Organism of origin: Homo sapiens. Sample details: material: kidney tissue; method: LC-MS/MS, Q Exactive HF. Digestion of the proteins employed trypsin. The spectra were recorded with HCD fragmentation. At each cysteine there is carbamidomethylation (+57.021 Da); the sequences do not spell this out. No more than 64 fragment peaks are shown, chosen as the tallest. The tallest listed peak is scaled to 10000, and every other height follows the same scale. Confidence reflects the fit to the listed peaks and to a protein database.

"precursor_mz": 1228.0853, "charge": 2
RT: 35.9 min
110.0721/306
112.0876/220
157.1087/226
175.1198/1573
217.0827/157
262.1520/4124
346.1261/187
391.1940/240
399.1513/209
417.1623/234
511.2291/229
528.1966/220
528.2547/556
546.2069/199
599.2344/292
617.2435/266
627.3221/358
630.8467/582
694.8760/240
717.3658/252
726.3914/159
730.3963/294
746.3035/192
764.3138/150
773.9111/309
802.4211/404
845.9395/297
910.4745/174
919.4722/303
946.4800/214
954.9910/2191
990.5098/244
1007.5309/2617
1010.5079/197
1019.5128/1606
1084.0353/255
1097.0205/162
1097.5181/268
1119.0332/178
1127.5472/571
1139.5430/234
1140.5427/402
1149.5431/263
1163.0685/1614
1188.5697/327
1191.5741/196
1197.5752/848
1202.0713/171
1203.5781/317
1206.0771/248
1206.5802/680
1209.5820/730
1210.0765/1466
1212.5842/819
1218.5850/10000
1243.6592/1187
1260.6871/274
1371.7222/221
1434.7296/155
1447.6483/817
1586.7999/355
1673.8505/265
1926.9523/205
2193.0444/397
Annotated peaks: precursor-H2O(2+) = 1218.59, y2 = 262.15, y9 = 1007.53, y18(2+) = 954.99, y22(2+) = 1163.07, y19(2+) = 1019.51, y1 = 175.12, y11-NH3 = 1243.66, b14 = 1447.65, y11(2+) = 630.85, y21(2+) = 1127.55, y4 = 528.25, y15(2+) = 802.42, b22(2+) = 1140.54, b21 = 2193.04, y5 = 627.32, y15-NH3 = 1586.80, y14(2+) = 773.91, Imm-H = 110.07, y17(2+) = 919.47, y16(2+) = 845.94, y13(2+) = 730.40, b6-H2O = 599.23, y11 = 1260.69, b21(2+) iso1 = 1097.52, b6 = 617.24, y16-NH3 = 1673.85, y20(2+) = 1084.04, y9-NH3 = 990.51, y12(2+) = 694.88, y3 = 391.19, b4 = 417.16, y4-NH3 = 511.23, y1-H2O = 157.11, y12-NH3 = 1371.72, b5-H2O = 528.20, Imm-R-NH3 = 112.09, y18-NH3(2+) = 946.48, b4-H2O = 399.15, b5 = 546.21, y19-H2O(2+) = 1010.51, b7-H2O = 746.30, internal-SEE = 346.13, y21-NH3(2+) = 1119.03, y8 = 910.47, b21(2+) = 1097.02, y6 = 726.39, internal-SE = 217.08, b7 = 764.31
Top candidate: EASEEAFSGSAQPRPPSVVHESR isolated at M+1, probability 90%
PTMs: none
Calculated mass: 2453.1571 Da
Bond coverage: 20 of 22
Source protein: 2-oxoglutarate dehydrogenase-like, mitochondrial (OGDHL, Q9ULD0)
Taxon: Homo sapiens
Precursor neutral mass: 2454.156 Da (M+1 peak)